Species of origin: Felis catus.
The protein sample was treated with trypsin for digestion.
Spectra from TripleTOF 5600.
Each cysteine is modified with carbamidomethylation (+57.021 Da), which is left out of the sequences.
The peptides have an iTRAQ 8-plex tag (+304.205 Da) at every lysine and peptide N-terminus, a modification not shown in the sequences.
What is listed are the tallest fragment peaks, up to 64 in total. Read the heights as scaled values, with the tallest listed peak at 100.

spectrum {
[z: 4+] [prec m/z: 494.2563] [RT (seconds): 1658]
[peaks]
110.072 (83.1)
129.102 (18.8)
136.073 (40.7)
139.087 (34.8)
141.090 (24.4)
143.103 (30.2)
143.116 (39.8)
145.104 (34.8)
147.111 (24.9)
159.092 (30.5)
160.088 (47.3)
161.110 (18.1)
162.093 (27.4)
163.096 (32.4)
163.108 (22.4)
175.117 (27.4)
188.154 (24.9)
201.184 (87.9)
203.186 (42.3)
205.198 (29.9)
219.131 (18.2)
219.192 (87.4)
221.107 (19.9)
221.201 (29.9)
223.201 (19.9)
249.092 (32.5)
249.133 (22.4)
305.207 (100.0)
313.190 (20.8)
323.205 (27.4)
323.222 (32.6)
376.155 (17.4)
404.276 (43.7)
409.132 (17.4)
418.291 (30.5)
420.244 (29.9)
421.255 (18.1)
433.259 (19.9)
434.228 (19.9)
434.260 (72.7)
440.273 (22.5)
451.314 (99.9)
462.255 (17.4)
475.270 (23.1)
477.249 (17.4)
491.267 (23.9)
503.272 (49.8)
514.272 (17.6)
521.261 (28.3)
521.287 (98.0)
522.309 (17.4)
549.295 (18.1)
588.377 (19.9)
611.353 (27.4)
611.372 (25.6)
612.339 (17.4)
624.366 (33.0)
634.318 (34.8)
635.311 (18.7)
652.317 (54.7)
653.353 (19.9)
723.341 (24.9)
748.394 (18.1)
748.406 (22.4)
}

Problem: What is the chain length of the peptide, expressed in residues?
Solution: 11 amino acid residues.

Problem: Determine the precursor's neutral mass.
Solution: Applying (m/z − 1.00728) × 4 yields 1972.996 Da.

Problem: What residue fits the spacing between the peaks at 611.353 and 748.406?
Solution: Measured gap 137.053 versus residue mass 137.059: a match to histidine (H).

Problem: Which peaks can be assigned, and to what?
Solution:
y1 +K	451.31
y2 +C	611.35
y3 +H	748.41
b1 +E	434.26
b2 +S	521.29
b3 +M	652.32
b2-18	503.27
b3-18	634.32
imm H	110.07

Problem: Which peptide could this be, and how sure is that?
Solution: {"ESMAVFEQHCK": "firm, 98%"}

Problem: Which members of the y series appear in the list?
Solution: y1, y2 and y3.

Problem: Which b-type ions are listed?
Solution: b1, b2 and b3.

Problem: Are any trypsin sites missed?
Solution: There are none.

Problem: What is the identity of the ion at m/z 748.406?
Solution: The ion y3 accounts for m/z 748.406: the last 3 residues (HCK), charge 1+.